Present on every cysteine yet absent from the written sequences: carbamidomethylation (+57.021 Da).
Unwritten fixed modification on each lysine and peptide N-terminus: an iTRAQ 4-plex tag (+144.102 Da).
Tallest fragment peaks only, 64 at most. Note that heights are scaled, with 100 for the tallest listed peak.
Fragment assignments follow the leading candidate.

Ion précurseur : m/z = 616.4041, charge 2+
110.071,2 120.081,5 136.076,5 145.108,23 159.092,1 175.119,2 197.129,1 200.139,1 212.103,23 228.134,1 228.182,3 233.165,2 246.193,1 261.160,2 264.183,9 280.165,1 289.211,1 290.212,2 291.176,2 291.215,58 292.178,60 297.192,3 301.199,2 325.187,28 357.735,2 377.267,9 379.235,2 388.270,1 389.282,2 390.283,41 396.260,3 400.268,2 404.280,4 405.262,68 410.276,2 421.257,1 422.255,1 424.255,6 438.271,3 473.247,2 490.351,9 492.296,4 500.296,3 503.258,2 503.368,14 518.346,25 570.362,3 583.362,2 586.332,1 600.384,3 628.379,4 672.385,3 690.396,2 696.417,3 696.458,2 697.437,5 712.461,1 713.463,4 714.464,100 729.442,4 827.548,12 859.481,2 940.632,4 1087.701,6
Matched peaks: 291.215 -> y1 +K, 390.283 -> y2 +V, 503.368 -> y3 +I, 714.464 -> y5 +PN, 357.735 -> y5²⁺, 827.548 -> y6 +I, 940.632 -> y7 +I, 292.178 -> b1 +F, 405.262 -> b2 +I, 518.346 -> b3 +I, 729.442 -> b5 +PN, 600.384 -> y4-NH3, 697.437 -> y5-NH3, 264.183 -> a1, 377.267 -> a2, 490.351 -> a3, 200.139 -> internal NI-CO, 212.103 -> internal PN, 228.134 -> internal NI, 325.187 -> internal IPN, 424.255 -> internal PNIV, 438.271 -> internal IIPN, 120.081 -> F immonium, 145.108 -> cleaved tag
Best hit: FIIPNIVK
Confidence: almost certain
Chemical formula: C55[13C]6H102N12[15N]2O12
Calculated mass: 1230.7944 Da
Mass error: -0.6 ppm
Bonds covered: 6 of 7
Precursor neutral mass: 1230.794 Da
Stretches of unproven order: P4-N5

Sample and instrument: The sample derives from Mus musculus. Sample details: material: sperm; itraq mix: Cmtm4 knockout and wild type. Proteolysis: trypsin. Instrument of acquisition: Q Exactive.